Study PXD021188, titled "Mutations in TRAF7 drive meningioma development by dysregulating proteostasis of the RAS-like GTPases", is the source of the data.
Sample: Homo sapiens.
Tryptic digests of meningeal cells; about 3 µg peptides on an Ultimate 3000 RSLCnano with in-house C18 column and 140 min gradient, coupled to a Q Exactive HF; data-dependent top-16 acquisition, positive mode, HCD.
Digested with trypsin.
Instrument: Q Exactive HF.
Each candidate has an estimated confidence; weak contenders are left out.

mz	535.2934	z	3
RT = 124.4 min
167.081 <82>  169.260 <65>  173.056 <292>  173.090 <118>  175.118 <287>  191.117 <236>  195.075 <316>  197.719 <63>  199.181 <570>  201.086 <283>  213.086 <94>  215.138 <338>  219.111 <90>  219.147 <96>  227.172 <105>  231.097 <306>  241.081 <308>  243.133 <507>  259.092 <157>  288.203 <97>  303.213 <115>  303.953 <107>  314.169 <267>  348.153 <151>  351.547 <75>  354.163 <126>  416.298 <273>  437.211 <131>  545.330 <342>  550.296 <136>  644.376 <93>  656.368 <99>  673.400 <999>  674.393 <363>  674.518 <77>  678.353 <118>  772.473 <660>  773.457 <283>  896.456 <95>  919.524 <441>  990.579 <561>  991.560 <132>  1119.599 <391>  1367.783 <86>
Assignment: EEIIEAFVQELRK
Posterior probability: 99%
Could also be: none close
Mods: none
Backbone bonds with an ion: 9 of 12
Protein match: Vasodilator-stimulated phosphoprotein (VASP, P50552)
Species: Homo sapiens
Residues whose order the peaks leave open: R12-K13
Peak assignments:
m/z 173.090: internal EA-CO
m/z 191.117: internal AF-CO
m/z 201.086: internal EA
m/z 215.138: internal EI-CO
m/z 219.111: internal AF
m/z 231.097: a2
m/z 241.081: b2-H2O
m/z 243.133: internal EI
m/z 259.092: b2
m/z 303.213: y2
m/z 314.169: internal IEA
m/z 348.153: internal EAF
m/z 354.163: b3-H2O
m/z 416.298: y3
m/z 545.330: y4
m/z 656.368: y5-NH3
m/z 673.400: y5
m/z 772.473: y6
m/z 919.524: y7
m/z 990.579: y8
m/z 1119.599: y9